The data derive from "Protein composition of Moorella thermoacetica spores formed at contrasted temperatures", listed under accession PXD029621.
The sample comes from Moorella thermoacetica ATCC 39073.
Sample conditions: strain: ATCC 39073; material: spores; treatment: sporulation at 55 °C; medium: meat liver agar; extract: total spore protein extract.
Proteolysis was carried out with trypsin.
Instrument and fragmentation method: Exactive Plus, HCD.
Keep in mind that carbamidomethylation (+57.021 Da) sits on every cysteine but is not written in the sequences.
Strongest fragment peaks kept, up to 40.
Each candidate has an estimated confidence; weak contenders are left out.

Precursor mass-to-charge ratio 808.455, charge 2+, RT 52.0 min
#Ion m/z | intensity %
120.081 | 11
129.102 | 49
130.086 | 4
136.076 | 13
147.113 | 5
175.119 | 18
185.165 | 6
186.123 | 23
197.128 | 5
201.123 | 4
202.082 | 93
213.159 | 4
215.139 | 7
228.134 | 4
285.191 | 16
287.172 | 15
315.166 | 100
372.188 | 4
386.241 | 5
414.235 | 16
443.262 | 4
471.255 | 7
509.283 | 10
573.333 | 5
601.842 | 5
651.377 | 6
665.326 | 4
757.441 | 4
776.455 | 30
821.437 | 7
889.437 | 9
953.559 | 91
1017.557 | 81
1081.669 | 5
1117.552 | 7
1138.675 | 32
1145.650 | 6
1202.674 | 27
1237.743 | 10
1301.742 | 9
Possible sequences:
- SNIVGKPVAMM(+15.99)LLAR: 50%
- SNIVGKPVAM(+15.99)MLLAR: 45%
Protein match: Bifunctional protein FolD (folD, Q2RIB4) | Position in protein: 167-181 | Observed mass: 1614.895 Da
Fragment assignments, taking the likeliest candidate:
m/z 175.119: y1
m/z 185.165: internal IV-CO
m/z 186.123: internal GK
m/z 197.128: internal PV
m/z 202.082: b2
m/z 213.159: internal IV
m/z 228.134: internal NI
m/z 285.191: internal VGK
m/z 287.172: a3
m/z 315.166: b3
m/z 386.241: a4
m/z 414.235: b4
m/z 443.262: a5
m/z 471.255: b5
m/z 509.283: y9 2+
m/z 573.333: y10 2+
m/z 601.842: y11 2+
m/z 651.377: y12 2+
m/z 757.441: y7-CH4SO
m/z 776.455: prec-CH4SO 2+
m/z 821.437: y7
m/z 953.559: y9-CH4SO
m/z 1017.557: y9
m/z 1138.675: y11-CH4SO
m/z 1145.650: y10
m/z 1202.674: y11
m/z 1237.743: y12-CH4SO
m/z 1301.742: y12